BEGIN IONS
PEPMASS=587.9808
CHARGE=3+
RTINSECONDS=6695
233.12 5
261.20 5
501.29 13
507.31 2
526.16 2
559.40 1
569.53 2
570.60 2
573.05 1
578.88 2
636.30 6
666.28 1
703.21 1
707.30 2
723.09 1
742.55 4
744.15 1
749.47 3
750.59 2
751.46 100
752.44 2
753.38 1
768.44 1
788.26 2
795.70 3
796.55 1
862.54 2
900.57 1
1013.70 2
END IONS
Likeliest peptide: FLPDKAIDLIDEASSK
Match confidence: 0.90
Modified residues: none
Backbone bonds with an ion: 4 of 15
Protein: ATP-dependent Clp protease ATP-binding subunit ClpC (clpC, Q99W78)
Location: 386-401
Ions assigned: y6 at 636.30, y7 at 749.47, y8 at 862.54, y14++ at 751.46, y14+++ at 501.29, b2 at 261.20, b8 at 900.57, b9 at 1013.70, y14-H2O++ at 742.55, a2 at 233.12

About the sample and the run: Sample from Staphylococcus aureus subsp. aureus str. Newman. Protein cleavage by trypsin. Fragmentation used: CID. Fragment m/z values are accurate only to about 0.5.